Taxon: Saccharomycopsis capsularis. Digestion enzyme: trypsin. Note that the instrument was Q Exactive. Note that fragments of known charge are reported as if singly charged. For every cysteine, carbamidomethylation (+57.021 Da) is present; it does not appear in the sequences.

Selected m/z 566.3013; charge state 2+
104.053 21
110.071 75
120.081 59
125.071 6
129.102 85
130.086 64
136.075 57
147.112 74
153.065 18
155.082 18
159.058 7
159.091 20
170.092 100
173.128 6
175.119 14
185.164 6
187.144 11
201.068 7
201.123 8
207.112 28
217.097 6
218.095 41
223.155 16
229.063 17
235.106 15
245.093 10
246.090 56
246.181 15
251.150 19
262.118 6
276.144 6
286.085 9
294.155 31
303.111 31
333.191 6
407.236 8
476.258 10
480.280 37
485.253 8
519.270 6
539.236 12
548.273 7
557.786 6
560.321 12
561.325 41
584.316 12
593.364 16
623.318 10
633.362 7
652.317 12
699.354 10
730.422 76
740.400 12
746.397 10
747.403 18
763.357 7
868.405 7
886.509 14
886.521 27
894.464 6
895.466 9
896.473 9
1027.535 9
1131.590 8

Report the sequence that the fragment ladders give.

Precursor m/z 566.3013, charge 2+, neutral mass 1130.588 Da.

Reading the y ions from the C-terminus, with water plus a proton (19.018) as the start:
y1 147.112: +128.094 = K
y2 246.181: +99.069 = V
y4 480.280: +234.099 = a gap that may be A + Y, or F + S, or H + P (this step gives no order)
y5 593.364: +113.084 = L/I
y6 730.422: +137.058 = H
y(n) 886.509: +156.087 = a gap that may be R, or G + V (this step gives no order)
From the last y ion to the intact peptide (MH+): 245.09 = a gap that may be M + N (this step gives no order)

b ions: N-terminus first, starting mass one proton (1.007):
b2 246.090: +245.083 = a gap that may be M + N (this step gives no order)
b3 303.111: +57.021 = G
b5 539.236: +236.125 = a gap that may be H + V (this step gives no order)
b6 652.317: +113.081 = L/I

b 303.111 plus y 730.422 differs from the neutral mass plus two protons by 99.07 = V

Result: [245.083]GVHL[234.099]VK, incomplete where a mass is shown. Mass does not tell L from I, so L stands for either.

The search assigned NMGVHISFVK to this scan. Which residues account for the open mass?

NM weighs 245.083, for the gap of 245.083.
SF weighs 234.100, for the gap of 234.099.
Calculated mass 1130.591 Da; observed 1130.588 Da.

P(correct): 0.99
What each peak is:
  129.102 y1-H2O+
  730.422 y6+
  110.071 imm. H
  147.112 y1+
  130.086 y1-NH3+
  120.081 imm. F
  246.090 b2+
  218.095 a2+
  480.280 y4+
  294.155 int(GVH)
  303.111 b3+
  207.112 int(SF-CO)
  104.053 imm. M
  251.150 int(HI)
  229.063 b2-NH3+
  223.155 int(HI-CO)
  593.364 y5+
  235.106 int(SF)
  246.181 y2+
  886.509 y8+
  652.317 b6+
  539.236 b5+
  286.085 b3-NH3+
  1131.590 prec+
  201.123 int(IS)
  407.236 int(GVHI)
  868.405 b8-H2O+
  173.128 int(IS-CO)
  557.786 prec-NH3++
  217.097 int(SF-H2O)